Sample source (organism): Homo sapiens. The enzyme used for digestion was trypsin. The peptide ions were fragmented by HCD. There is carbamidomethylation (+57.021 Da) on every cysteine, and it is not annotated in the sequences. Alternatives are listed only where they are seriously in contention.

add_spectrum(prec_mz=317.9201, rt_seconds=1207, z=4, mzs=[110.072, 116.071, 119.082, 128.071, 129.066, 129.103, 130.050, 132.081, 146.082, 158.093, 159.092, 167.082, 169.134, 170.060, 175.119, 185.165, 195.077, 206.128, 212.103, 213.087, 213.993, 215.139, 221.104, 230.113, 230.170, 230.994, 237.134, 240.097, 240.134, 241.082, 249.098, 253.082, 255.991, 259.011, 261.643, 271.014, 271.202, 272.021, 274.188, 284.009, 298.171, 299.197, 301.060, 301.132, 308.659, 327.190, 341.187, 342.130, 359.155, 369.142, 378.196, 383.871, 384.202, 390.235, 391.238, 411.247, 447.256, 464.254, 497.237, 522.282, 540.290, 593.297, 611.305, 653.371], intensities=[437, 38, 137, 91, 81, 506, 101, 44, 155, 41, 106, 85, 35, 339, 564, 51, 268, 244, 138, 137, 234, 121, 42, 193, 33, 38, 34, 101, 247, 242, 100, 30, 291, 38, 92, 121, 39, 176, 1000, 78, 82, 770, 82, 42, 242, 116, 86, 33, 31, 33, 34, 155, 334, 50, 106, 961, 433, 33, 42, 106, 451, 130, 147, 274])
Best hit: TQEEKLEHVR
Estimated probability: 99%
Competing matches: none in contention
Modified residues: none
Intensity explained: 43%
Backbone bonds with an ion: 8 of 9
Observed mass: 1267.651 Da
Residues whose order the peaks leave open: T1-Q2
Fragment matches:
274.188 y(2)
411.247 y(3)
175.119 y(1)
540.290 y(4)
110.072 H immonium
653.371 y(5)
206.128 y(3)²⁺
230.113 b(2)
212.103 b(2)-H2O
213.087 b(2)-NH3
327.190 y(5)²⁺
522.282 y(4)-H2O
391.238 y(6)²⁺
261.643 y(4)-H2O²⁺
158.093 y(1)-NH3
237.134 int. HV
342.130 b(3)-NH3
359.155 b(3)